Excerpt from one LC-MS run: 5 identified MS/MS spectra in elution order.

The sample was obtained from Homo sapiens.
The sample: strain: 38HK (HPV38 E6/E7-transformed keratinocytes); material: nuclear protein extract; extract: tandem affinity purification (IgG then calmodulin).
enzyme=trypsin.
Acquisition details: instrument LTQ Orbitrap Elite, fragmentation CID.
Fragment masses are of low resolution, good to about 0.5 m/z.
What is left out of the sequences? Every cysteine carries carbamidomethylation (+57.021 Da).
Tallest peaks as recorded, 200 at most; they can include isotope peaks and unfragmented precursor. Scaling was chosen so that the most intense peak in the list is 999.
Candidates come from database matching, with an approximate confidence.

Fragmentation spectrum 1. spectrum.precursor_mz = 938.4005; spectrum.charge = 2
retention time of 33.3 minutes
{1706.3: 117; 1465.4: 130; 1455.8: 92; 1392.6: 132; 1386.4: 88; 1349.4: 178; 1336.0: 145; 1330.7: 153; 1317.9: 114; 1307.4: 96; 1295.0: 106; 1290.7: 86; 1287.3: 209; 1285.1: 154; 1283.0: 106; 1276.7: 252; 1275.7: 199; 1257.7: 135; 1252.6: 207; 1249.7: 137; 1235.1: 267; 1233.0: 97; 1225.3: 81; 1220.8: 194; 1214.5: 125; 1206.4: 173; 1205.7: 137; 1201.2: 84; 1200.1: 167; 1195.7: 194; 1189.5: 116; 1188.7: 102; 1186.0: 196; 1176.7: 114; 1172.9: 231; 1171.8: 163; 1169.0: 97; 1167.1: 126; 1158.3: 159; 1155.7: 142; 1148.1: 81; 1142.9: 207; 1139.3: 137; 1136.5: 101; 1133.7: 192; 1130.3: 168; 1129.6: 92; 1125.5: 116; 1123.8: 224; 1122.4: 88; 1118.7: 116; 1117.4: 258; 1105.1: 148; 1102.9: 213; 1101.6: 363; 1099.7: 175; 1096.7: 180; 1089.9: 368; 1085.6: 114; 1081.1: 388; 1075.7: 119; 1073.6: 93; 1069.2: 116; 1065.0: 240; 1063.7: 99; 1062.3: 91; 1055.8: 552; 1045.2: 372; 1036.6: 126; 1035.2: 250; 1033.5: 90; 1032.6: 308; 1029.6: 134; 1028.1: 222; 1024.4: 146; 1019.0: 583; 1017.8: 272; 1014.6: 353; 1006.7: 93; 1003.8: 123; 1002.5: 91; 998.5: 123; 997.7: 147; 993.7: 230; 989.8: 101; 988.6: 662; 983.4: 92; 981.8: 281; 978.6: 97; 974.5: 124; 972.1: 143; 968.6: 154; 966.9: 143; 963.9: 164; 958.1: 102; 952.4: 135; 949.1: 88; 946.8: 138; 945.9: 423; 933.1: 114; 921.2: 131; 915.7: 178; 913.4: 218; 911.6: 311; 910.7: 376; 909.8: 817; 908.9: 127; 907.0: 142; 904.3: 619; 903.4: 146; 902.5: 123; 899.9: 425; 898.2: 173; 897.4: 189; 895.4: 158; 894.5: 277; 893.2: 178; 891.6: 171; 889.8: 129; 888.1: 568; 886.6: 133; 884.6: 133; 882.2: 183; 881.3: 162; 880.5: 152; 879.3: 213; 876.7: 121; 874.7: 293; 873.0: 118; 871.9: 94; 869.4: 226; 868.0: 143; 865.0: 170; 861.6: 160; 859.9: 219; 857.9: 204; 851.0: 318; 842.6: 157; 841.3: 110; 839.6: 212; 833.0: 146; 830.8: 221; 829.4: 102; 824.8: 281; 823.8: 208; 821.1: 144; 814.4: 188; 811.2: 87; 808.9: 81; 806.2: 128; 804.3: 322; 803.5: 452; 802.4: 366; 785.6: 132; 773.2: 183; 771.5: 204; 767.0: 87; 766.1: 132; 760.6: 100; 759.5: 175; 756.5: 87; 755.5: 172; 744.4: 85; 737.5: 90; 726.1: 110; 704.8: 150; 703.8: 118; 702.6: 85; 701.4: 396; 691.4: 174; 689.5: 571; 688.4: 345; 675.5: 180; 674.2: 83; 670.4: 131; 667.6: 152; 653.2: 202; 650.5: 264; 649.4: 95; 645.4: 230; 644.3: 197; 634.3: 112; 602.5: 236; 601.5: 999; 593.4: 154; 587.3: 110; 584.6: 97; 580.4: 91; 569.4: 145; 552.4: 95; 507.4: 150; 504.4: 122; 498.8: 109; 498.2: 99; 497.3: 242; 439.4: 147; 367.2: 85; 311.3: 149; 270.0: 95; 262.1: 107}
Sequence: AASVEEGDEGQDSPGGQSR
Match confidence: 99%
Monoisotopic mass: 1874.7878 Da
Backbone bonds with an ion: 8 of 18
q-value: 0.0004
Explained peaks:
601.5,y6
988.6,y10
803.5,y8
688.4,y7
602.5,y6 isotope
1275.7,b13
644.3,b7
759.5,b8
311.3,b4-18
569.4,b6-18
670.4,y7-18
504.4,y5
587.3,b6
1188.7,b12
760.6,b8 isotope
1073.6,b11

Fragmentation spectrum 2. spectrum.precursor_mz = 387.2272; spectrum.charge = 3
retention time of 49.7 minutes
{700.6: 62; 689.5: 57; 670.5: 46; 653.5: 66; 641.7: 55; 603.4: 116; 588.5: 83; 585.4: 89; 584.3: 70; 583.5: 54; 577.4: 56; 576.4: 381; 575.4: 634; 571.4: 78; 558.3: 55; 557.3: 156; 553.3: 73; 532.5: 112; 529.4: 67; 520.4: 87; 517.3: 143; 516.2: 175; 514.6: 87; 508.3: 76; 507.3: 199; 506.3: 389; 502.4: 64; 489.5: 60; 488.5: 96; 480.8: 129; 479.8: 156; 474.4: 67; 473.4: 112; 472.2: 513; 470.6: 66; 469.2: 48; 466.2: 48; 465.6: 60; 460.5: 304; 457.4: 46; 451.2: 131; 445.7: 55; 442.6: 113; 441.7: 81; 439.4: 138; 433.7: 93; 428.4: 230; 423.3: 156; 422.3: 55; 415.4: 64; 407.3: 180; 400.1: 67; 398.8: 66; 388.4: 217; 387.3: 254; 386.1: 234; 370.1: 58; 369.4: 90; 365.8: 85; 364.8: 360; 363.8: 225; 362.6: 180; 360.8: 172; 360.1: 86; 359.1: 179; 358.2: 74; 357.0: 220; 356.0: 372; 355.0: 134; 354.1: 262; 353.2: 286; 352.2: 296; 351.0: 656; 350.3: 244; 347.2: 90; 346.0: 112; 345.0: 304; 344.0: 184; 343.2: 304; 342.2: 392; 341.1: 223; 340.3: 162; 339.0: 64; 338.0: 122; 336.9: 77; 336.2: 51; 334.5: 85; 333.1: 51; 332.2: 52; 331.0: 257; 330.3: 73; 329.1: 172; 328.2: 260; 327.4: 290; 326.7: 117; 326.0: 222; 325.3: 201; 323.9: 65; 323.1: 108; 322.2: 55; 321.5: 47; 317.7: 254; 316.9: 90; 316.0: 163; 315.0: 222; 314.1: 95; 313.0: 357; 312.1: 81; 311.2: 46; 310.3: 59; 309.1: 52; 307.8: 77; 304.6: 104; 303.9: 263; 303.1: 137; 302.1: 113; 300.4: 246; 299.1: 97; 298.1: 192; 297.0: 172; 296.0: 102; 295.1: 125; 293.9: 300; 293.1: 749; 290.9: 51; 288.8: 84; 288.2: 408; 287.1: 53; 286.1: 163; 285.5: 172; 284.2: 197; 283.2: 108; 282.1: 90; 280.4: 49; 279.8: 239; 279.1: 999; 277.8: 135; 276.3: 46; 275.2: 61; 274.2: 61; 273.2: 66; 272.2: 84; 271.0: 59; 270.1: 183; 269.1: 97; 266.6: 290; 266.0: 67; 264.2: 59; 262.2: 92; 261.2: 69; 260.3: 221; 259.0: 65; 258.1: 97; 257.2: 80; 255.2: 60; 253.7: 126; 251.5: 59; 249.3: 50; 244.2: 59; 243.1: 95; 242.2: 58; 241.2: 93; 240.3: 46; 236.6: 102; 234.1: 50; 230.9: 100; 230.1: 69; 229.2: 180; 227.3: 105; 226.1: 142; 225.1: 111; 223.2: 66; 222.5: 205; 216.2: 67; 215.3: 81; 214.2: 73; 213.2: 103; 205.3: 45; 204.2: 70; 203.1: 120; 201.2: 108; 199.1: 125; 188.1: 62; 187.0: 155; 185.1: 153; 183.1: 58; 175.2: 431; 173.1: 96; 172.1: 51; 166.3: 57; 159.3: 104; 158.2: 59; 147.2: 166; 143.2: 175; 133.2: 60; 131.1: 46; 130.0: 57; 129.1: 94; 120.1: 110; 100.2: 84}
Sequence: SREVIDSIIK
Match confidence: 95%
Monoisotopic mass: 1158.6608 Da
Backbone bonds with an ion: 5 of 9
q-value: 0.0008
Explained peaks:
293.1,b5^2
351.0,b6^2
575.4,y5
472.2,b4
288.2,y5^2
345.0,y6^2
460.5,y4
260.3,y2
147.2,y1
473.4,b4 isotope
585.4,b5

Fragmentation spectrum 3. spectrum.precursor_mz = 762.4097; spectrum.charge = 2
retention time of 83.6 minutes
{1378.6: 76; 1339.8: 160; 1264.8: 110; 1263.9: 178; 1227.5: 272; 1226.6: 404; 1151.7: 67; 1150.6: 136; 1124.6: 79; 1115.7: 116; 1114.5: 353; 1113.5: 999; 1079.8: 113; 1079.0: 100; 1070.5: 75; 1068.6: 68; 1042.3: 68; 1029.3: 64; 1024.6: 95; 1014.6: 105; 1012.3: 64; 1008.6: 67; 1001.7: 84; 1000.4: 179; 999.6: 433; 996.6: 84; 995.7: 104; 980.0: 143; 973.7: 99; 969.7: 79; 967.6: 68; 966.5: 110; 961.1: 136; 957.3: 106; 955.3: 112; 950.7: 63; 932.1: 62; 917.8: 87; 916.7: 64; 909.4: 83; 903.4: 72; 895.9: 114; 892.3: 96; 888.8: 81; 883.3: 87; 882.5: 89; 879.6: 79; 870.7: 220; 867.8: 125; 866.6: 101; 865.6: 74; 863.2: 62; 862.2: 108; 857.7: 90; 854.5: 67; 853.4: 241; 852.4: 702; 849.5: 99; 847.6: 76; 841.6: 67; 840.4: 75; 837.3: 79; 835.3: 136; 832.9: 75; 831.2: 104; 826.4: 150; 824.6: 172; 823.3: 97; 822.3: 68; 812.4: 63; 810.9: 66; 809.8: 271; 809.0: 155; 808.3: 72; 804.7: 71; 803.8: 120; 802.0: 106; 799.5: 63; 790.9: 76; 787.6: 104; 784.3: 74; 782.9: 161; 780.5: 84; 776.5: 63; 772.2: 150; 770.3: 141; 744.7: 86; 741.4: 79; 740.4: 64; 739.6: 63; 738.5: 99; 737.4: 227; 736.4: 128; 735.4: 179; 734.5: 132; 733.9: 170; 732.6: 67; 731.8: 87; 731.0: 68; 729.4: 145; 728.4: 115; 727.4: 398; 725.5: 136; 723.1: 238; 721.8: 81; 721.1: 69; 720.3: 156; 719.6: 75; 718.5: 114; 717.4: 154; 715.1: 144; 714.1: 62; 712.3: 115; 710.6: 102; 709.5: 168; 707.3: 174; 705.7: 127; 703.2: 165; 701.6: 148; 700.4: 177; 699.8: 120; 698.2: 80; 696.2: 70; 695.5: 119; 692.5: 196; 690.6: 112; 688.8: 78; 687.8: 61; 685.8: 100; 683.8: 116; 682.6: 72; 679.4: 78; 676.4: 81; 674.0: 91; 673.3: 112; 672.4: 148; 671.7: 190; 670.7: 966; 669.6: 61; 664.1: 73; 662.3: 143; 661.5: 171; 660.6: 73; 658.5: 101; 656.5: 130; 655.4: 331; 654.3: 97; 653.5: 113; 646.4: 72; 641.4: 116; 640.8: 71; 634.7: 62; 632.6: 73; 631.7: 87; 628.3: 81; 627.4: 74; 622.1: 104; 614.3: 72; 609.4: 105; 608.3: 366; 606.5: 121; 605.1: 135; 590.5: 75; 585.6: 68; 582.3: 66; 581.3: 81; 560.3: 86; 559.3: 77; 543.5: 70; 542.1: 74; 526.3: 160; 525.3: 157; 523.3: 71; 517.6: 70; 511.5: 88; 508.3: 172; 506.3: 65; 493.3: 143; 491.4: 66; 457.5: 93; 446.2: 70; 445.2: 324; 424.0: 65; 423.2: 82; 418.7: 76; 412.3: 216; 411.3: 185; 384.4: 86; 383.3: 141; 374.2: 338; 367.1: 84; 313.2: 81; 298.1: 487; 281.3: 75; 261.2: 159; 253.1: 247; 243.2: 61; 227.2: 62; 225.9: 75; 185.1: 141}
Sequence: IAILNFDEYALNK
Match confidence: 99%
Monoisotopic mass: 1522.8031 Da
Backbone bonds with an ion: 10 of 12
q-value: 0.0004
Explained peaks:
1113.5,y9
670.7,y11^2
852.4,y7
298.1,b3
999.6,y8
1226.6,y10
608.3,y5
1114.5,y9 isotope
374.2,y3
445.2,y4
1227.5,y10 isotope
853.4,y7 isotope
737.4,y6
411.3,b4
1000.4,y8 isotope
508.3,b5-17
1339.8,y11
261.2,y2
525.3,b5
720.3,y6-17
672.4,b6
383.3,a4
185.1,b2
1150.6,b10
609.4,y5 isotope
738.5,y6 isotope
446.2,y4 isotope
1151.7,b10 isotope
243.2,y2-18

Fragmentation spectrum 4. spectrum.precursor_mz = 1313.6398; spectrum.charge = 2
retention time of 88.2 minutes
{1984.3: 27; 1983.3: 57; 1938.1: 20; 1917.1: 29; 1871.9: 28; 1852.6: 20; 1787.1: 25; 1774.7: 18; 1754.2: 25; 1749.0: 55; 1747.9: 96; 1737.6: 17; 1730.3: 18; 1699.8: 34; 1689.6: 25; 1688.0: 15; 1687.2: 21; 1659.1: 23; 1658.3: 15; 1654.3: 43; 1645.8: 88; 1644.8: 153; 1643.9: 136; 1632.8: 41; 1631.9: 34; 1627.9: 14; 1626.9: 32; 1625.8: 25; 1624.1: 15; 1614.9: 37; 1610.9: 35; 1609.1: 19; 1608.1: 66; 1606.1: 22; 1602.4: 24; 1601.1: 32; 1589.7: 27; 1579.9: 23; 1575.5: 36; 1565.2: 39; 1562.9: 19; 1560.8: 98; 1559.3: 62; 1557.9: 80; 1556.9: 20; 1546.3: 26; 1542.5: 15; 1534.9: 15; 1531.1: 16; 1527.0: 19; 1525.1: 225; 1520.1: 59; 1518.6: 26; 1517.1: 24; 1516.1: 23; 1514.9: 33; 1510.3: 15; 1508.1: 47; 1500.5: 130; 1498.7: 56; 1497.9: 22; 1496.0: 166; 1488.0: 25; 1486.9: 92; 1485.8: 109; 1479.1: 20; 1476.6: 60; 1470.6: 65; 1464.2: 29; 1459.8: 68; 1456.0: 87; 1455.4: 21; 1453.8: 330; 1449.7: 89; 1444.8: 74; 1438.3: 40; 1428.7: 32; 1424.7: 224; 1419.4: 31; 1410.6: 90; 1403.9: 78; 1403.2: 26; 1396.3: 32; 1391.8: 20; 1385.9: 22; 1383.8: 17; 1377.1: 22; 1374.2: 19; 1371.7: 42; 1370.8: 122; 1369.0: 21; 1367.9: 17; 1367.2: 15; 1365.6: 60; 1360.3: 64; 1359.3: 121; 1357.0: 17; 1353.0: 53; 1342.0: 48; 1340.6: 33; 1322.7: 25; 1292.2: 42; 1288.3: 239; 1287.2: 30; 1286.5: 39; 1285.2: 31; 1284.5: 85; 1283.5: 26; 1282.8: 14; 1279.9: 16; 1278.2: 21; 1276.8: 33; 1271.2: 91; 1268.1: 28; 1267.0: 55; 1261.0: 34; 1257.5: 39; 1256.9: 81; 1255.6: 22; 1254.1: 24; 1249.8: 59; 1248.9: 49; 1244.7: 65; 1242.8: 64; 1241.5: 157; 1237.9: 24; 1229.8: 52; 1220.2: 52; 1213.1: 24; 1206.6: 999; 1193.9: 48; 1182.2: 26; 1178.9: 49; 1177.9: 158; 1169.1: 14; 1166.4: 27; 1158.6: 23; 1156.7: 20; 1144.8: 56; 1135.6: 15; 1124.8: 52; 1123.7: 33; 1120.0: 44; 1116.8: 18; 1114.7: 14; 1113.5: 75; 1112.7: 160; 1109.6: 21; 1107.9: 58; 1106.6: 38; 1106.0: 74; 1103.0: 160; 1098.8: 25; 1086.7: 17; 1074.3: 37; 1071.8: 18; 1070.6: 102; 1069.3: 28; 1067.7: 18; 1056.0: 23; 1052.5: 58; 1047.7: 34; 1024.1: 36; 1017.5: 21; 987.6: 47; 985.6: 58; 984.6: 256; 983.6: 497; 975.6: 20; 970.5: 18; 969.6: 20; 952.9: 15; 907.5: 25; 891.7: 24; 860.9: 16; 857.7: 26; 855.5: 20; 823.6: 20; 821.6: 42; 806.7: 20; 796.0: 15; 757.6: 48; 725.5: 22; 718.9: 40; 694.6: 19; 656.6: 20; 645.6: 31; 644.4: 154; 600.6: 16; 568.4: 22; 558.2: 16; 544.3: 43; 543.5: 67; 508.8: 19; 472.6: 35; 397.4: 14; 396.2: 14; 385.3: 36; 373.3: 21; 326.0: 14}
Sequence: QADVALLEETADEEEPELTASLPR
Match confidence: 99%
Monoisotopic mass: 2625.2657 Da
Backbone bonds with an ion: 9 of 23
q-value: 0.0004
Explained peaks:
983.6,y9
984.6,y9 isotope
1112.7,y10
644.4,y6
1644.8,b15 isotope
1643.9,b15
1370.8,y12
1485.8,y13
1070.6,b10
1486.9,y13 isotope
1113.5,y10 isotope
543.5,y5
1052.5,b10-18
757.6,y7
1371.7,y12 isotope
385.3,y3
1514.9,b14
645.6,y6 isotope
1625.8,b15-18

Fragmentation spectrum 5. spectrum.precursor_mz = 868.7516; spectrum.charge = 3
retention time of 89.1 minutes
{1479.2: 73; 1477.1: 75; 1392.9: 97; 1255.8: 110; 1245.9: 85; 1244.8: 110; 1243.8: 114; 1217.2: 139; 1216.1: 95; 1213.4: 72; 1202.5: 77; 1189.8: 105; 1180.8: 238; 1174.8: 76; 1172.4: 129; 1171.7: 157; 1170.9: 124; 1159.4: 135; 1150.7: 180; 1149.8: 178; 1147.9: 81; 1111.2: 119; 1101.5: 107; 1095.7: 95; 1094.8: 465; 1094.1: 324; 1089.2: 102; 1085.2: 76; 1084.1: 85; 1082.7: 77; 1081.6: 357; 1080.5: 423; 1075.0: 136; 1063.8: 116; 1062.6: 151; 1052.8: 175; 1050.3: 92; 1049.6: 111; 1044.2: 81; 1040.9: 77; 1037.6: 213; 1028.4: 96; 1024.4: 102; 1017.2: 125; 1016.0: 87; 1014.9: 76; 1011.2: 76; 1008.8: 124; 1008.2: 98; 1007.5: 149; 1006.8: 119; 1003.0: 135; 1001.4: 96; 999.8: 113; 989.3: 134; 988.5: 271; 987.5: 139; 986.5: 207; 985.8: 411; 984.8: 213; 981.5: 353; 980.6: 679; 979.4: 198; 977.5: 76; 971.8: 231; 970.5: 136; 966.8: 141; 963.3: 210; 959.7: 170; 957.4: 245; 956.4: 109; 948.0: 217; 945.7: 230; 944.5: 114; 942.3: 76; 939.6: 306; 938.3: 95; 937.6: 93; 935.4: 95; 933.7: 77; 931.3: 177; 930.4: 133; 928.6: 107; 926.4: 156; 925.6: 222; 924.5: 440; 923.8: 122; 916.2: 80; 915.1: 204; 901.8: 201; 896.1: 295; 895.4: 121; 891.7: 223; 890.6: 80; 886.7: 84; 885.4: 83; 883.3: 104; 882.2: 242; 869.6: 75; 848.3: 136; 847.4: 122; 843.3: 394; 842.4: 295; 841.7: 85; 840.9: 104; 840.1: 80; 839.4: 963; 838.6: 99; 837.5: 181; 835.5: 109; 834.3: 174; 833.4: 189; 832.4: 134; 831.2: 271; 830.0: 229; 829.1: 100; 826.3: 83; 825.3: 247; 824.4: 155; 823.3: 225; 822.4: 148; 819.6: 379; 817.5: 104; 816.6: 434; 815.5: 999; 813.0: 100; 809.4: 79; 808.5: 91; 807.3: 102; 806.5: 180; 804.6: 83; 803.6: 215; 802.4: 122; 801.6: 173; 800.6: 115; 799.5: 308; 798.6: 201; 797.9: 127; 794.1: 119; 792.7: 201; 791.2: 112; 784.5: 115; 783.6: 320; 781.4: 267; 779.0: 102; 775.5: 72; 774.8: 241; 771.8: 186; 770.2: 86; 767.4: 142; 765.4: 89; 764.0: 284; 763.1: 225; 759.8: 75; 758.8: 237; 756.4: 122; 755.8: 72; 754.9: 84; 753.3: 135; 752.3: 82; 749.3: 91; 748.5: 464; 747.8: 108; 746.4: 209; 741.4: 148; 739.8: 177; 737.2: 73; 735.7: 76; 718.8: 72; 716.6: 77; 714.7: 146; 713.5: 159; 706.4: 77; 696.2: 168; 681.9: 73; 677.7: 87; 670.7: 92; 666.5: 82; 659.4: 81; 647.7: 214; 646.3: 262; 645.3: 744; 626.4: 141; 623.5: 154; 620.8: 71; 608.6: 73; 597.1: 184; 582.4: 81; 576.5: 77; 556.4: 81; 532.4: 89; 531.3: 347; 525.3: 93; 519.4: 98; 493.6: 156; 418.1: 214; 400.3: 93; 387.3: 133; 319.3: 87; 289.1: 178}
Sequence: FVTCDAEGTVYFTQGLGLNLENR
Match confidence: 99%
Monoisotopic mass: 2603.2326 Da
Backbone bonds with an ion: 9 of 22
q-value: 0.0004
Explained peaks:
815.5,y7
645.3,y5
980.6,b18^2
816.6,y7 isotope
1080.5,b10
1081.6,b10 isotope
531.3,y4
1094.1,b20^2
646.3,y5 isotope
763.1,y13^2
823.3,b7
891.7,y16^2
418.1,y3
1037.6,b19^2
746.4,b13^2
289.1,y2
895.4,b16^2
928.6,y8
532.4,y4 isotope
737.2,b13-18^2